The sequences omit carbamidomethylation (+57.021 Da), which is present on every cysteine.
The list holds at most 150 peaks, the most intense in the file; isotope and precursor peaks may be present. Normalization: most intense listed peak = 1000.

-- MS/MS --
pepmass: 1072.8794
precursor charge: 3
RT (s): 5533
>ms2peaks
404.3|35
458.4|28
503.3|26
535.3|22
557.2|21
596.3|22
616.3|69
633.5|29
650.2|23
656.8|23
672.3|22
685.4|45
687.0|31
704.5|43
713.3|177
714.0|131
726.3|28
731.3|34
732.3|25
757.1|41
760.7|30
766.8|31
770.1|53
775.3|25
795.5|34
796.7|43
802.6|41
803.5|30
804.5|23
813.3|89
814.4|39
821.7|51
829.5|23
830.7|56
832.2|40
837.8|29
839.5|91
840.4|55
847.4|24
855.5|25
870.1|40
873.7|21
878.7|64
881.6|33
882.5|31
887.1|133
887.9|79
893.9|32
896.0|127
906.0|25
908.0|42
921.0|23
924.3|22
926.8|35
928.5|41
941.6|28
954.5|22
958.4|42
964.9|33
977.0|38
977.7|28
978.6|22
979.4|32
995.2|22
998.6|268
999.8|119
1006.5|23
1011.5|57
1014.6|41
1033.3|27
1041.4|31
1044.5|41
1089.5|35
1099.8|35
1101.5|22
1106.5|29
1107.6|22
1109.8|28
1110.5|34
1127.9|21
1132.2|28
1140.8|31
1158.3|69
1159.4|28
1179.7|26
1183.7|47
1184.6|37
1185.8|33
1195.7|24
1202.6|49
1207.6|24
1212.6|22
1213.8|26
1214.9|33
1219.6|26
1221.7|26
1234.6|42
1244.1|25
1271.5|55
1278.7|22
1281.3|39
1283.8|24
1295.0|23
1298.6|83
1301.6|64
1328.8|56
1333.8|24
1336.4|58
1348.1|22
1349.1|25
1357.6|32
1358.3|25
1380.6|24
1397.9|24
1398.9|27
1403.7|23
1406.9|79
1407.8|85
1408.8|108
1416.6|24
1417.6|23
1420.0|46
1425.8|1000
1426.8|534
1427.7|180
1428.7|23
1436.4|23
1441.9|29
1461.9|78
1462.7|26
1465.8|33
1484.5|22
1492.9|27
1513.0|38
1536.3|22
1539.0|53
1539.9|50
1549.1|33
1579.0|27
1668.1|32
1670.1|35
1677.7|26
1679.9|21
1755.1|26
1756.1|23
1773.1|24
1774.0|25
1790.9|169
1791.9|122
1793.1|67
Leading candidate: KSEINLQN(deam)QQNYSEIPDNTPVWLVGISK with an M+1 precursor - probable
PTMs: deamidation on N8
Chemical formula: C142H223N37O48
Share of listed intensity explained: 43%
Bond coverage: 11 of 27
From protein: Uncharacterized protein (mhp279, Q601C3)
Protein's organism: Mesomycoplasma hyopneumoniae
Peak assignments: y_4 = 404.3, y_5 = 503.3, b_6 = 685.4, y_13²⁺ = 713.3, y_7 = 802.6, b_7 = 813.3, b_7 isotope = 814.4, b_14²⁺ = 839.5, b_15-H2O²⁺ = 887.1, b_15²⁺ = 896.0, b_8 = 928.5, y_9 = 998.6, y_9 isotope = 999.8, y_11-H2O = 1195.7, b_11 = 1298.6, y_12 = 1328.8, y_13-H2O = 1407.8, y_13-NH3 = 1408.8, y_13 = 1425.8, y_13 isotope = 1426.8, b_14 = 1677.7, b_15 = 1790.9, b_15 isotope = 1791.9

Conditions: Species in the dataset: Mesomycoplasma hyopneumoniae 232 and Mycoplasma feriruminatoris. Conditions of this sample: strain: 232; material: cells; medium: Hayflick medium without glucose with 0.5% sodium pyruvate; time: 48 h growth. Protease for the digest: trypsin. MS instrument: LTQ Orbitrap Velos | fragmentation: CID. Expect fragment mass errors of up to 0.5 m/z.